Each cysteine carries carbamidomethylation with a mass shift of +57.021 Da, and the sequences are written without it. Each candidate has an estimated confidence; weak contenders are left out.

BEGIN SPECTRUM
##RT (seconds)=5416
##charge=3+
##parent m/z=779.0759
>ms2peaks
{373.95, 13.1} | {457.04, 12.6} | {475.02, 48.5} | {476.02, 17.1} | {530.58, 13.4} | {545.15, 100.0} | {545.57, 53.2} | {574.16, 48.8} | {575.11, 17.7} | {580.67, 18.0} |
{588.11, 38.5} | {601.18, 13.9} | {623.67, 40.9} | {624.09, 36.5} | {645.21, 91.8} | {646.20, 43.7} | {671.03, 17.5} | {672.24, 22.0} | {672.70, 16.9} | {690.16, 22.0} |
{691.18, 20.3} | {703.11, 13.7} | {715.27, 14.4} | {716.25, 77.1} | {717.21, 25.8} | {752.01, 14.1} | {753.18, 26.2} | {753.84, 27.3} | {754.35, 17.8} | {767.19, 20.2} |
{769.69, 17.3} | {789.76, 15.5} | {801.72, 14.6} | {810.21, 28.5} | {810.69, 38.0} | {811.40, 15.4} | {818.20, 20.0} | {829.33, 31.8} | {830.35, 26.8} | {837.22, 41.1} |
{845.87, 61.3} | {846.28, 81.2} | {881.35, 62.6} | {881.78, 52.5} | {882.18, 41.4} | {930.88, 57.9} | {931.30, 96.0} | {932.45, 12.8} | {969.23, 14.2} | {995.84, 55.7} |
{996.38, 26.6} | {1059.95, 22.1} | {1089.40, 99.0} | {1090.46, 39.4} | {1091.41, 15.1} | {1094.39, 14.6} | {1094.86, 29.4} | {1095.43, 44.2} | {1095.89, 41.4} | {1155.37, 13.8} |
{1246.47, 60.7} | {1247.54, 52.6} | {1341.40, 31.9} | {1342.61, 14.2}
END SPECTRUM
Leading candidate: KGDLLYQIEDAPYIAAVEQAK (confidence 99%)
Modifications: none
Theoretical neutral mass: 2334.2107 Da
Precursor error: -2.1 ppm
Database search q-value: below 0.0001
Neutral mass: 2334.206 Da
Order not fixed by the main ion series: K1-Y6
Marked peaks: 475.02: y4, 476.02: y4 M+1, 530.58: b9++, 545.15: y10++, 574.16: y5, 575.11: y5 M+1, 580.67: y11++, 588.11: b10++, 623.67: b11++, 645.21: y6, 646.20: y6 M+1, 672.70: b12++, 690.16: b6, 703.11: y13++, 716.25: y7, 717.21: y7 M+1, 753.84: b13++, 810.69: b14++, 818.20: b7, 829.33: y8, 846.28: b15++, 881.35: b16++, 930.88: b17++, 995.84: b18++, 1059.95: b19++, 1089.40: y10, 1090.46: y10 M+1, 1095.43: b20++, 1246.47: b11, 1247.54: b11 M+1

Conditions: Sample: Rhizobium cf. leguminosarum. Conditions of this sample: material: whole cell lysate; treatment: sulfoquinovose. The peptides result from digestion with trypsin. These are CID spectra acquired on LTQ Orbitrap Elite. Fragment tolerance: 0.5 m/z.